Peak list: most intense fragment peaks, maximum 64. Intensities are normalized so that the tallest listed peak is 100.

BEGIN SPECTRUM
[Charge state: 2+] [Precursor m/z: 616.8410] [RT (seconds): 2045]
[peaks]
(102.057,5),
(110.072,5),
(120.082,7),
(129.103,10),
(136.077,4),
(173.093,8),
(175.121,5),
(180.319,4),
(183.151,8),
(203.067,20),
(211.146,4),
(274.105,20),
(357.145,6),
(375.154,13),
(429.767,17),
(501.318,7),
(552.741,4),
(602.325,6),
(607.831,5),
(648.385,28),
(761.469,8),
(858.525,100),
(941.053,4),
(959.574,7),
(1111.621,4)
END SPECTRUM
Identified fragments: y1 at 175.12, y5 at 501.32, y6 at 648.39, y7 at 761.47, y8 at 858.53, y8^2 at 429.77, y9 at 959.57, b2 at 203.07, b3 at 274.11, b4 at 375.15, b4-H2O at 357.15, p-H2O^2 at 607.83, int(AT) at 173.09, int(PL-CO) at 183.15, int(PL) at 211.15, Imm-F at 120.08
ID: SDATPLFAALAR
Confidence in the match: confident, 99%
Molecular formula: C55H89N15O17 | Monoisotopic mass: 1231.6561 Da | Precursor mass error: +9.2 ppm | Bonds covered: 7 of 11 | From protein: Bifunctional cobalt-precorrin-7 (C(5))-methyltransferase/cobalt-precorrin-6B (C(15))-methyltransferase (C3Y92_15110, A0A4P6HN48) | Neutral mass: 1231.667 Da

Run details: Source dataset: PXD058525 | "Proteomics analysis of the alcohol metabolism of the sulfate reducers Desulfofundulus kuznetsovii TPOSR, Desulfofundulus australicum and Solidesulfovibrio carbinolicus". Conditions of this sample: material: cells; genotype: wild type; treatment: electron donor: ethanol; dose: 20 mM; medium: sulfate basal medium with cobalt and vitamin B12; time: mid-exponential phase. Digestion of the proteins employed trypsin. Instrument: Orbitrap Exploris 480, HCD.